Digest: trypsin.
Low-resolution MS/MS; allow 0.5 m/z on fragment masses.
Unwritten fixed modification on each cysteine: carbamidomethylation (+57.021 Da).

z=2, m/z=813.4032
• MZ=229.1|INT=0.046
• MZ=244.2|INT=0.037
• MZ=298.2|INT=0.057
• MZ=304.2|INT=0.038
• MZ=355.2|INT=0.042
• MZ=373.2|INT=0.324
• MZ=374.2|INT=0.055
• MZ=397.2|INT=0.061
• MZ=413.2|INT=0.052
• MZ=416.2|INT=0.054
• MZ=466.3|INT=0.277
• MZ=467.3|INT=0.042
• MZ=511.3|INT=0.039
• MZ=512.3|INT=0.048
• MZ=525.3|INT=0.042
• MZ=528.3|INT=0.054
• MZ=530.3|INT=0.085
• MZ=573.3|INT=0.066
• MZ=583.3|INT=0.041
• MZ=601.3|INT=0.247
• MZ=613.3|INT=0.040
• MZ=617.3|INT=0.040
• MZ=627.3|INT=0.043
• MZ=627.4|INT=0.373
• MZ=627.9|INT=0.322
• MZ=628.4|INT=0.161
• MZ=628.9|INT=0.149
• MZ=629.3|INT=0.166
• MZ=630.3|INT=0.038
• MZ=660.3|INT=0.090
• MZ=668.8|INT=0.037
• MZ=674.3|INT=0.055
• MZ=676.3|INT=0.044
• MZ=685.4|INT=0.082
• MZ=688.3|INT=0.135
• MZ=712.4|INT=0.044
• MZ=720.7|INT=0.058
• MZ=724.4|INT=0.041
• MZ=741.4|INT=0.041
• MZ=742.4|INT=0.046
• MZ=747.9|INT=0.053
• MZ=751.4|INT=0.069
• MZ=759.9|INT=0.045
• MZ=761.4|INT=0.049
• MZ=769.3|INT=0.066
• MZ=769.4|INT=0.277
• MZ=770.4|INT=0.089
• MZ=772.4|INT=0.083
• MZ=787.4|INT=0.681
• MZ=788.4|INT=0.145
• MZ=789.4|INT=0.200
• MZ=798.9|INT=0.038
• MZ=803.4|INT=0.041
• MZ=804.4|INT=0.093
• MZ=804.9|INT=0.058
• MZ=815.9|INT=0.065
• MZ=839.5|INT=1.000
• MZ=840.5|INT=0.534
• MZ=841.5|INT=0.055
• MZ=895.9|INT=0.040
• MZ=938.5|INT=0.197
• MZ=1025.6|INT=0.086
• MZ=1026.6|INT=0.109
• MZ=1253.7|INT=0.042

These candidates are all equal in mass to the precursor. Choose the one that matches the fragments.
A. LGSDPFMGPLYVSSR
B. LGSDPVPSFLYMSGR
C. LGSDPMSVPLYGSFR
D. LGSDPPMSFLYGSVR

Final answer: C, LGSDPMSVPLYGSFR. How many b and y ions match? 7 for A, 4 for B, 12 for C and 5 for D.

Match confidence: very strong, 99%
Peaks accounted for:
ion	m/z
y2-H2O	304.2
b4-H2O	355.2
b4	373.2
b4 M+1	374.2
y4	466.3
y4 M+1	467.3
a6	573.3
b6-H2O	583.3
b6	601.3
y11 2+	627.4
y5	629.3
y5 M+1	630.3
a7	660.3
b7	688.3
y6-H2O	724.4
y6	742.4
b8-H2O	769.4
b8-H2O M+1	770.4
b8	787.4
b8 M+1	788.4
prec-H2O 2+	804.4
y7	839.5
y7 M+1	840.5
y8	938.5
y9	1025.6
y11	1253.7